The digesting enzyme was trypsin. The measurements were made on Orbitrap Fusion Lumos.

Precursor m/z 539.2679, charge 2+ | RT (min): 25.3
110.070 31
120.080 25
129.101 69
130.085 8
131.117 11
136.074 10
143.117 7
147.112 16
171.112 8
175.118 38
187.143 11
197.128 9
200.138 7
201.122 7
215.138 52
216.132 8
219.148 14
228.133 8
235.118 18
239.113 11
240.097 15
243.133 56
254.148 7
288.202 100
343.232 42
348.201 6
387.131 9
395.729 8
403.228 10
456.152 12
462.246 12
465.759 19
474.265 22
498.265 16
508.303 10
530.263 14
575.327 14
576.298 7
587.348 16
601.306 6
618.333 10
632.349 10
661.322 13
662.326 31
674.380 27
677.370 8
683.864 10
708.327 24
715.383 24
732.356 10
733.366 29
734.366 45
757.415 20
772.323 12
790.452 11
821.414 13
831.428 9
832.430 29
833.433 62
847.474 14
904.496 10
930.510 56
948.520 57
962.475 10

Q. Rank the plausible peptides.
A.
#1 QQM[Oxidation]SLADIR, 99%

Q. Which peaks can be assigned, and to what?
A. 175.12: y1, 239.11: b2-H2O, 240.10: b2-NH3, 288.20: y2, 387.13: b3-NH3, 403.23: y3, 474.27: y4, 530.26: parent-H2O++, 587.35: y5, 674.38: y6, 757.42: y7-CH4SO, 772.32: b7-H2O, 821.41: y7

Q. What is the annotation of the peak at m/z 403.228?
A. The peak at m/z 403.228 is y3: the last 3 residues (DIR), charge 1+.

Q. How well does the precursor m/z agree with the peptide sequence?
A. Theoretical m/z = 539.2715, thus error = -6.7 ppm.